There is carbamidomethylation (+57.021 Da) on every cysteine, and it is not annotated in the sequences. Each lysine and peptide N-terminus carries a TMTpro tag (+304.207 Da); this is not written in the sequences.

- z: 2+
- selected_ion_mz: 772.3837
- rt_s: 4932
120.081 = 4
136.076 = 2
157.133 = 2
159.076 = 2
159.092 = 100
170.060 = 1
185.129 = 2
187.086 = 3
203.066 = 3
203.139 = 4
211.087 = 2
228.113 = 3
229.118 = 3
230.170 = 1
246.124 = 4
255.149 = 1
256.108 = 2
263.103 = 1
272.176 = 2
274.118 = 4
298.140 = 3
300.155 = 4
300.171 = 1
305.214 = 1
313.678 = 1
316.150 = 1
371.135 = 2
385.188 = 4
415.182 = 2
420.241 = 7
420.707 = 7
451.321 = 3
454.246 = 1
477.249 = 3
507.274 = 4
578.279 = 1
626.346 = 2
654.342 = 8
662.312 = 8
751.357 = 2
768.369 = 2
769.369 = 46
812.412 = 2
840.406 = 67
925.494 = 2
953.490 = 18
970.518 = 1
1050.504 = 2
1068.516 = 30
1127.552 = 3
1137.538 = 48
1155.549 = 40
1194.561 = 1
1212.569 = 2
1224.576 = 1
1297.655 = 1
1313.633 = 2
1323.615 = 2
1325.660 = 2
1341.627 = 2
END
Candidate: DSFDALDSWLA
Probability correct: 0.99
Mods: only the fixed ones; Calculated monoisotopic mass: 1542.7527 Da; Species: Mus musculus; Neutral mass: 1542.753 Da; Peptide ends: one end was not made by the enzyme; Order taken from the database: L10-A11
Assignments:
159.09 → imm(W)
840.41 → b5
1137.54 → b8-18
769.37 → b4
1155.55 → b8
1068.52 → b7
953.49 → b6
654.34 → b3
420.24 → b1
203.14 → y2
120.08 → imm(F)
300.16 → int DAL
246.12 → int SW-28
274.12 → int SW
507.27 → b2
203.07 → int DS
298.14 → int LDS-18
1127.55 → a8
229.12 → int LD
925.49 → a6
812.41 → a5
1313.63 → a9
1323.62 → b9-18
272.18 → int WL-28
626.35 → a3
256.11 → int SW-18
1341.63 → b9
1050.50 → b7-18
415.18 → int DALD
751.36 → b4-18
185.13 → y2-18
316.15 → int LDS
300.17 → int WL
263.10 → int FD
305.21 → whole tag

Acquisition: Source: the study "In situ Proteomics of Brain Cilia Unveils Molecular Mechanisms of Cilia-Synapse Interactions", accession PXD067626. Taxonomy: Mus musculus. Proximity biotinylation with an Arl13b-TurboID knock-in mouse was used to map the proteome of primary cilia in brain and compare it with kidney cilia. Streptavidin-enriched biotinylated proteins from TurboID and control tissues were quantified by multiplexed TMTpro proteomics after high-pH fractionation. Sample conditions: extract: streptavidin-enriched biotinylated proteins; fraction: fraction 4. The enzyme used for digestion was trypsin. Which fragmentation method? HCD.